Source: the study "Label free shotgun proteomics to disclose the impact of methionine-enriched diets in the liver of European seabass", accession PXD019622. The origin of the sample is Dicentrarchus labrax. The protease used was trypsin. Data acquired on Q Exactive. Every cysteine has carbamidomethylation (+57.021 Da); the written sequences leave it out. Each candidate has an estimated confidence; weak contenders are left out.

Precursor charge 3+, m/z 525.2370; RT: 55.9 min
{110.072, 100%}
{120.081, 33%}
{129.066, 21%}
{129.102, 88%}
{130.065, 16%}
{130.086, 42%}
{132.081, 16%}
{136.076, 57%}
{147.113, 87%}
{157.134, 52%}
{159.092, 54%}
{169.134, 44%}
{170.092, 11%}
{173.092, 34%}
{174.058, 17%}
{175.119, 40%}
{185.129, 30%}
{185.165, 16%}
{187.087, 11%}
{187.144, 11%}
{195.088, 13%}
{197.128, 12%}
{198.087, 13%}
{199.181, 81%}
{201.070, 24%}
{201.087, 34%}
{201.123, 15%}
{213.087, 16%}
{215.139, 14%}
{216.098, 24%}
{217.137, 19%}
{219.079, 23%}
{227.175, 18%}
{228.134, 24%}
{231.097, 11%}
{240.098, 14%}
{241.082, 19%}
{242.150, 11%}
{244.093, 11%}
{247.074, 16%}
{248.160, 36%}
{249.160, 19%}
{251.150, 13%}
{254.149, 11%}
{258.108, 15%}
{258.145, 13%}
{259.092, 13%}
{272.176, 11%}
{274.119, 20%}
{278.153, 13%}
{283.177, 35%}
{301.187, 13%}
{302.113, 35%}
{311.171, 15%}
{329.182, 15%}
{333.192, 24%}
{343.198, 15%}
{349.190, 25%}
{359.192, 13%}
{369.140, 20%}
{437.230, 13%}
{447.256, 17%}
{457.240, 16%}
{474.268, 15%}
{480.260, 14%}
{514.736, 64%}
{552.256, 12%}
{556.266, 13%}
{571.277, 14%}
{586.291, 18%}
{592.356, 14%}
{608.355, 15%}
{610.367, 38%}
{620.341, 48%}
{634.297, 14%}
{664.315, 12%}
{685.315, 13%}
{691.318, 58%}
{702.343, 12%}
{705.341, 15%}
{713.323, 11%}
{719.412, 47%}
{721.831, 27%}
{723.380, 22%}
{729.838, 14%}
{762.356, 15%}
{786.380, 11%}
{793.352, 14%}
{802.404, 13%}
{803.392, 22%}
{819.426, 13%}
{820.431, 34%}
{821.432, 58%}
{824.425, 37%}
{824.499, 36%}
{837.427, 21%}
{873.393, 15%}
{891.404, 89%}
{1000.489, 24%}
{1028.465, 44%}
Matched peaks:
imm H: 110.07
y1-H2O: 129.10
y1-NH3: 130.09
y1: 147.11
imm W: 159.09
a2: 219.08
b2: 247.07
y2: 248.16
y3-NH3: 359.19
internal WLH: 437.23
y4: 447.26
y9^2: 514.74
internal DWLH: 552.26
y10^2: 571.28
y11^2: 664.32
y6: 705.34
y12-NH3^2: 713.32
y12^2: 721.83
y8-H2O: 873.39
y8: 891.40
y9: 1028.47
Peptide: MDWLHGEEEAQTK, probability 99%
PTMs: none
Molecular formula: C67H100N18O24S
Calculated mass: 1572.6879 Da
Intensity explained: 31%
Bond coverage: 9 of 12
Protein's organism: Dicentrarchus labrax
Order not fixed by the main ion series: G6-E7, A10-Q11
Probably mixed in: LSGAQINEAGCDLAR (3+, m/z 525.59): y1 175.12, b2 201.12, b3 258.15, b4 329.18, b5 457.24, y4 474.27, y5 634.30, y6 691.32, y7 762.36